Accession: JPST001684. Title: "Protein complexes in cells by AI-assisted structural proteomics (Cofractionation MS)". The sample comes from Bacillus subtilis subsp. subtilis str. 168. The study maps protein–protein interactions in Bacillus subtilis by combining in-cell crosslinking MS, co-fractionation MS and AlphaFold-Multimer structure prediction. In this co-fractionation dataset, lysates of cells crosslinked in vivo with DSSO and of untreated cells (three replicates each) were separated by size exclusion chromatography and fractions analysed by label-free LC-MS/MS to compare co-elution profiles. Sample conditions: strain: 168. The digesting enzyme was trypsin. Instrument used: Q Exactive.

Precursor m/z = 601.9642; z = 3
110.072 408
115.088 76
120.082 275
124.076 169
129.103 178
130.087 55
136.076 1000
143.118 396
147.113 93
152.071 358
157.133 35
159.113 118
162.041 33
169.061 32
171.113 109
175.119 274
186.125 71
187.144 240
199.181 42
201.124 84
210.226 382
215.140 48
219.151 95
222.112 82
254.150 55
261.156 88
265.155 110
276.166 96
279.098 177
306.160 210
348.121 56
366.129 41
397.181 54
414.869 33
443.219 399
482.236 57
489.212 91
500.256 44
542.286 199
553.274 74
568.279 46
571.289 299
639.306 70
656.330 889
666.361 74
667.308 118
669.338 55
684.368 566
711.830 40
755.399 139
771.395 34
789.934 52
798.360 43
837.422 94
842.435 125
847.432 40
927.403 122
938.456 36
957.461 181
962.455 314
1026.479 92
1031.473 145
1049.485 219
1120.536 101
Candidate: EVRDAIYDSVNVHMR
Chance of being right: 99%
Alternative assignments: none found
Modifications: none
Formula: C76H122N24O25S
Precursor error: -1.4 ppm
Explained intensity: 60%
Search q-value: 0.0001
Measured neutral mass: 1802.871 Da
Order taken from the database: E1-A5
Interpreted peaks: 110.072 is immonium H; 136.076 is immonium Y; 175.119 is y1; 201.124 is a2; 222.112 is y3^2+; 279.098 is YD internal; 306.160 is y2; 348.121 is YDS-18 internal; 366.129 is YDS internal; 443.219 is y3; 482.236 is b4-18; 542.286 is y4; 553.274 is b5-18; 571.289 is b5; 639.306 is y5-17; 656.330 is y5; 666.361 is b6-18; 684.368 is b6; 755.399 is y6; 842.435 is y7; 847.432 is b7; 957.461 is y8; 962.455 is b8; 1031.473 is b9-18; 1049.485 is b9; 1120.536 is y9